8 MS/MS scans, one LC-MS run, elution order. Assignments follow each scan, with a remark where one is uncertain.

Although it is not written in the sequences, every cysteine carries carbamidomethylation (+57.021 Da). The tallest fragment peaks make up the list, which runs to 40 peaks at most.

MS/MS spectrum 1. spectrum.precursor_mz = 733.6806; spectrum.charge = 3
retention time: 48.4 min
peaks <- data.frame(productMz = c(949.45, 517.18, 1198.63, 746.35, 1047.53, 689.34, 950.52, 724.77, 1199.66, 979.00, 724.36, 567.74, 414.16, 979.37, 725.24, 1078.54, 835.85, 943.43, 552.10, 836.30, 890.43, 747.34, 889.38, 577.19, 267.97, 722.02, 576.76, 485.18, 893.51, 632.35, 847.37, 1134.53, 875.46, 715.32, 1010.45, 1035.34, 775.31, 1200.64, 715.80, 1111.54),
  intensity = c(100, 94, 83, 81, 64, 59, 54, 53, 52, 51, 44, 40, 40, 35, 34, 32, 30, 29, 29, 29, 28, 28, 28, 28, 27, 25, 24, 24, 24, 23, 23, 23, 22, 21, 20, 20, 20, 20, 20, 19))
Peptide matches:
#1 ELASQGHN(deam)TNVGDEGGFAPGLK (confidence 50%)
#2 ELASQGHNTN(deam)VGDEGGFAPGLK (confidence 40%)
#3 ELASQ(deam)GHNTNVGDEGGFAPGLK (confidence 10%)
These differ only in where the modification sits.
Interpreted peaks, assuming the first:
m/z 414.16: y4+
m/z 485.18: y5+
m/z 632.35: y6+
m/z 689.34: y7+
m/z 746.35: y8+
m/z 875.46: y9+
m/z 1047.53: y11+
m/z 835.85: y17++
m/z 943.43: y19++
m/z 979.00: y20++
m/z 577.19: b11++
m/z 893.51: b18++
m/z 1134.53: b11-H2O+
m/z 567.74: b11-H2O++
m/z 775.31: b16-H2O++
m/z 1035.34: b10-H2O+ or y21++
m/z 747.34: y8+ M+1

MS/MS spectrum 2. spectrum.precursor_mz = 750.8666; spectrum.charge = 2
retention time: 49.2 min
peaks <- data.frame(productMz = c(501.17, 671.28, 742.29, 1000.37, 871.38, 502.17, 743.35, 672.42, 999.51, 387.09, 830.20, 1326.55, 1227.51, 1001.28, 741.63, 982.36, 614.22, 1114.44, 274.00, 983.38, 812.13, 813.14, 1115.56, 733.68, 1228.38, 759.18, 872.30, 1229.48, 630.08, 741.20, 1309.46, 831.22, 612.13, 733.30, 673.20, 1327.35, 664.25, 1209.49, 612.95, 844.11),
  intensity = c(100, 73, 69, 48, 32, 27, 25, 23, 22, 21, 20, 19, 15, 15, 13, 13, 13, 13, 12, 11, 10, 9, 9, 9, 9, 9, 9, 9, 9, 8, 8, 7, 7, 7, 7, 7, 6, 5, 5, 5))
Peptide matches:
#1 GVN(deam)DDQEAGINIVR (confidence 80%)
Interpreted peaks:
m/z 274.00: y2+
m/z 501.17: y4+
m/z 614.22: y5+
m/z 671.28: y6+
m/z 871.38: y8+
m/z 999.51: y9+
m/z 630.08: b6+
m/z 759.18: b7+
m/z 830.20: b8+
m/z 1000.37: b10+
m/z 1227.51: b12+
m/z 1326.55: b13+
m/z 612.13: b6-H2O+
m/z 741.20: b7-H2O+
m/z 812.13: b8-H2O+
m/z 1209.49: b12-H2O+
m/z 1309.46: b13-NH3+
m/z 387.09: b4+ or y3+
m/z 982.36: b10-H2O+ or y9-NH3+
m/z 1114.44: y10+ or b11+
m/z 741.63: precursor-H2O++
m/z 672.42: y6+ M+1
m/z 831.22: b8+ M+1
m/z 872.30: y8+ M+1
m/z 1001.28: b10+ M+1
m/z 1228.38: b12+ M+1

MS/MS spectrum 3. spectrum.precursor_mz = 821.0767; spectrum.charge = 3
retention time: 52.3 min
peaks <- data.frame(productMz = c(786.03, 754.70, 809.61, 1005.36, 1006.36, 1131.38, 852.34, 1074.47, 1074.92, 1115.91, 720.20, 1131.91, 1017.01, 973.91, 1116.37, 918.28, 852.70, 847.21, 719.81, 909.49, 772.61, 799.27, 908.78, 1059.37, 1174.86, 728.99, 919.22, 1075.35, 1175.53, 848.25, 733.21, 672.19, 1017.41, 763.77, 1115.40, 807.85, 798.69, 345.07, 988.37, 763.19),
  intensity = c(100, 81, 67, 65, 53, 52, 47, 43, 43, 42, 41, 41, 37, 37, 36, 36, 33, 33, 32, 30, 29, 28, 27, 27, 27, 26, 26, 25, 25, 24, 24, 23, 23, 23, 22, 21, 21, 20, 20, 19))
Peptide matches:
#1 KISNN(deam)SEIAQVGTISANGDSEIGR (confidence 35%)
#2 KISN(deam)NSEIAQVGTISANGDSEIGR (confidence 35%)
#3 KISNNSEIAQ(deam)VGTISANGDSEIGR (confidence 15%)
These differ only in where the modification sits.
Interpreted peaks, assuming the first:
m/z 345.07: y3+
m/z 733.21: y7+
m/z 847.21: y8+
m/z 918.28: y9+
m/z 1005.36: y10+
m/z 908.78: y18++
m/z 672.19: b13++
m/z 728.99: b14++
m/z 772.61: b15++
m/z 807.85: b16++
m/z 1059.37: b21++
m/z 1115.91: b22++
m/z 988.37: y10-NH3+
m/z 763.77: b15-NH3++ or b15-H2O++
m/z 799.27: b16-NH3++ or b16-H2O++
m/z 919.22: y9+ M+1
m/z 1006.36: y10+ M+1

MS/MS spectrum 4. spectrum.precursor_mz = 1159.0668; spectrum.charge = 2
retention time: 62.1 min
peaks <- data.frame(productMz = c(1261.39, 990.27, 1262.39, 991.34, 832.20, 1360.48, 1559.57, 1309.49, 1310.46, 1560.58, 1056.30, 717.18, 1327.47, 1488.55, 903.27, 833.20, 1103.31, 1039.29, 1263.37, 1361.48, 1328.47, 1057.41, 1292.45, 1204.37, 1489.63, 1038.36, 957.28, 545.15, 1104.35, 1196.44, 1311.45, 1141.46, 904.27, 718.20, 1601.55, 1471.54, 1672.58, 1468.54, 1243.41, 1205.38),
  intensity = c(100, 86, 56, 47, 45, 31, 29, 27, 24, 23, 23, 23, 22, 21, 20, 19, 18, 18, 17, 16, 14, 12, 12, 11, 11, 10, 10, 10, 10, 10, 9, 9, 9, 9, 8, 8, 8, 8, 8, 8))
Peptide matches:
#1 ISNNSEIAQVGTISAN(deam)GDAEIGR (confidence 90%)
Share of listed intensity explained: 91%; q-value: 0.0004
Interpreted peaks:
m/z 545.15: y5+
m/z 717.18: y7+
m/z 832.20: y8+
m/z 903.27: y9+
m/z 990.27: y10+
m/z 1103.31: y11+
m/z 1204.37: y12+
m/z 1261.39: y13+
m/z 1360.48: y14+
m/z 1488.55: y15+
m/z 1559.57: y16+
m/z 1672.58: y17+
m/z 957.28: b9+
m/z 1056.30: b10+
m/z 1327.47: b13+
m/z 1243.41: y13-H2O+
m/z 1471.54: y15-NH3+
m/z 1038.36: b10-H2O+
m/z 1039.29: b10-NH3+
m/z 1196.44: b12-H2O+
m/z 1309.49: b13-H2O+
m/z 1468.54: b15-NH3+
m/z 718.20: y7+ M+1
m/z 833.20: y8+ M+1
m/z 904.27: y9+ M+1
m/z 991.34: y10+ M+1
m/z 1057.41: b10+ M+1
m/z 1104.35: y11+ M+1
m/z 1205.38: y12+ M+1
m/z 1262.39: y13+ M+1
m/z 1328.47: b13+ M+1
m/z 1361.48: y14+ M+1
m/z 1489.63: y15+ M+1
m/z 1560.58: y16+ M+1

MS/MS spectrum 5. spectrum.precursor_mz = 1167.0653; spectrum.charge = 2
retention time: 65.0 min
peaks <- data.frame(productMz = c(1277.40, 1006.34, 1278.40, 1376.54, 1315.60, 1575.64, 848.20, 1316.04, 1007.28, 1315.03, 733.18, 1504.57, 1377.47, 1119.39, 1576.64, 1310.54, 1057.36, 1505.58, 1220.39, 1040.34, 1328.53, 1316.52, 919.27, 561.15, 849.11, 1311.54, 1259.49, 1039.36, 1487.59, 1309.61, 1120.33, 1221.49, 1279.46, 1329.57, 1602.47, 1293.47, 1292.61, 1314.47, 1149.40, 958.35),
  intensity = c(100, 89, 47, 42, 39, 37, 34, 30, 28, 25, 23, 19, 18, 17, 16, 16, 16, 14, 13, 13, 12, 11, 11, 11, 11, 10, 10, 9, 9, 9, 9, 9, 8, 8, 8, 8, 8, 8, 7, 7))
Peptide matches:
#1 ISNNSEIAQVGTISAN(deam)GDSEIGR (confidence 98%)
Share of listed intensity explained: 75%; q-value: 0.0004
Interpreted peaks:
m/z 561.15: y5+
m/z 733.18: y7+
m/z 848.20: y8+
m/z 919.27: y9+
m/z 1006.34: y10+
m/z 1119.39: y11+
m/z 1220.39: y12+
m/z 1277.40: y13+
m/z 1376.54: y14+
m/z 1504.57: y15+
m/z 1575.64: y16+
m/z 1259.49: y13-H2O+
m/z 1487.59: y15-NH3+
m/z 1039.36: b10-NH3+
m/z 1309.61: b13-H2O+
m/z 1310.54: b13-NH3+
m/z 849.11: y8+ M+1
m/z 1007.28: y10+ M+1
m/z 1120.33: y11+ M+1
m/z 1221.49: y12+ M+1
m/z 1278.40: y13+ M+1
m/z 1311.54: b13-NH3+ M+1
m/z 1377.47: y14+ M+1
m/z 1505.58: y15+ M+1
m/z 1576.64: y16+ M+1

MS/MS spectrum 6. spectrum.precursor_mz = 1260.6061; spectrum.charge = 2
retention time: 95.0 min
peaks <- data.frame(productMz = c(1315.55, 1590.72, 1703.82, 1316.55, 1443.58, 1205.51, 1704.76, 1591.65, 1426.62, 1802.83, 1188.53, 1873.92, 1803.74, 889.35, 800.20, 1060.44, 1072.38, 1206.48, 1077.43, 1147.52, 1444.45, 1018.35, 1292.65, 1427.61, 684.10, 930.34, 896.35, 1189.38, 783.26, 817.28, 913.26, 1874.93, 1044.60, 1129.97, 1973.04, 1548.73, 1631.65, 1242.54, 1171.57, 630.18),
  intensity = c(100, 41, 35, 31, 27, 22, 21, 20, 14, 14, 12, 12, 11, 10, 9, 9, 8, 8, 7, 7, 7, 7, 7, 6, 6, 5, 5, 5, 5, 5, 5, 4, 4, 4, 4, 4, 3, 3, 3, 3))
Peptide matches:
#1 NFN(deam)GNVAVIFQPAEEGGGGGNLMVK (confidence 65%)
#2 NFNGN(deam)VAVIFQPAEEGGGGGNLMVK (confidence 30%)
These differ only in where the modification sits.
Interpreted peaks, assuming the first:
m/z 889.35: y10+
m/z 1018.35: y11+
m/z 1147.52: y12+
m/z 1315.55: y14+
m/z 1443.58: y15+
m/z 1590.72: y16+
m/z 1703.82: y17+
m/z 1802.83: y18+
m/z 1873.92: y19+
m/z 1973.04: y20+
m/z 1129.97: y23++
m/z 817.28: b8+
m/z 930.34: b9+
m/z 1077.43: b10+
m/z 1205.51: b11+
m/z 1631.65: b15+
m/z 1426.62: y15-NH3+
m/z 630.18: b6-NH3+
m/z 800.20: b8-NH3+
m/z 913.26: b9-NH3+
m/z 1060.44: b10-NH3+
m/z 1188.53: b11-NH3+
m/z 1189.38: b11-NH3+ M+1
m/z 1206.48: b11+ M+1
m/z 1316.55: y14+ M+1
m/z 1427.61: y15-NH3+ M+1
m/z 1444.45: y15+ M+1
m/z 1591.65: y16+ M+1
m/z 1704.76: y17+ M+1
m/z 1803.74: y18+ M+1
m/z 1874.93: y19+ M+1

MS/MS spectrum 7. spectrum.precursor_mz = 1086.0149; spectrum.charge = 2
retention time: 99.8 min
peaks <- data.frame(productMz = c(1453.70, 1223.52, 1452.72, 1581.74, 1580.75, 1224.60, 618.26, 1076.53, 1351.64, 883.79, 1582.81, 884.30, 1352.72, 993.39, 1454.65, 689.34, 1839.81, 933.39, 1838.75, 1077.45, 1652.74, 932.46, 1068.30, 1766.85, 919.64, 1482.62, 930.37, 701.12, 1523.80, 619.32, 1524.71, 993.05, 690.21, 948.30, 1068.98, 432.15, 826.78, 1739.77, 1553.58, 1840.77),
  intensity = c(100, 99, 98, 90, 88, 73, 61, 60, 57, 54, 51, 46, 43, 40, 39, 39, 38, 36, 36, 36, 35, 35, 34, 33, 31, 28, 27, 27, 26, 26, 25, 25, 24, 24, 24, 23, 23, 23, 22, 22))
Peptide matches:
#1 ADFANAGATQ(deam)FGSGWAWVSVK (confidence 65%)
#2 ADFAN(deam)AGATQFGSGWAWVSVK (confidence 15%)
These differ only in where the modification sits.
Interpreted peaks, assuming the first:
m/z 432.15: y4+
m/z 618.26: y5+
m/z 689.34: y6+
m/z 932.46: y8+
m/z 1076.53: y10+
m/z 1223.52: y11+
m/z 1453.70: y13+
m/z 1524.71: y14+
m/z 1581.74: y15+
m/z 1652.74: y16+
m/z 826.78: y16++
m/z 1766.85: y17+
m/z 883.79: y17++
m/z 919.64: y18++
m/z 993.39: y19++
m/z 948.30: b10+
m/z 1482.62: b15+
m/z 1553.58: b16+
m/z 1739.77: b17+
m/z 1838.75: b18+
m/z 701.12: b8-NH3+
m/z 930.37: b10-H2O+
m/z 619.32: y5+ M+1
m/z 1224.60: y11+ M+1
m/z 1454.65: y13+ M+1
m/z 1582.81: y15+ M+1
m/z 1839.81: b18+ M+1

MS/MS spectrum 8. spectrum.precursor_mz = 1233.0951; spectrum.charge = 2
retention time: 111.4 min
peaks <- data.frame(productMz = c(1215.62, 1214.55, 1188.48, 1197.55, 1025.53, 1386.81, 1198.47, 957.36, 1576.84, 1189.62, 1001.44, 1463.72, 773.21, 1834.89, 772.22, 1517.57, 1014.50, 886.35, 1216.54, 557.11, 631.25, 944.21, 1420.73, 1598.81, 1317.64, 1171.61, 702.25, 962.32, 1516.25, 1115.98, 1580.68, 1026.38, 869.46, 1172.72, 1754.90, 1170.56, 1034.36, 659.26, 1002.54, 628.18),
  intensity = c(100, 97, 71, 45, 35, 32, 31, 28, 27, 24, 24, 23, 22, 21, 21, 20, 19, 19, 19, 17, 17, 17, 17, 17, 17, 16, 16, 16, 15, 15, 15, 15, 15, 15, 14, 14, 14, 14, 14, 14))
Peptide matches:
#1 VTTLTDPADYAELLEQLSADDGK (confidence 60%)
Interpreted peaks:
m/z 962.32: y9+
m/z 1188.48: y11+
m/z 1317.64: y12+
m/z 659.26: y12++
m/z 869.46: y16++
m/z 1834.89: y17+
m/z 631.25: b6+
m/z 1170.56: y11-H2O+
m/z 1171.61: y11-NH3+
m/z 886.35: a9+
m/z 1172.72: y11-NH3+ M+1
m/z 1189.62: y11+ M+1

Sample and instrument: The analysed material came from Rhizobium cf. leguminosarum. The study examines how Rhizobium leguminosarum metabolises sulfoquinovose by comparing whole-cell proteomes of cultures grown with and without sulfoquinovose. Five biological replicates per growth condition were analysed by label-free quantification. Proteins were cut into peptides with trypsin. Setup: LTQ Orbitrap Elite, CID. Fragments were measured at unit resolution, so match them within 0.5 m/z.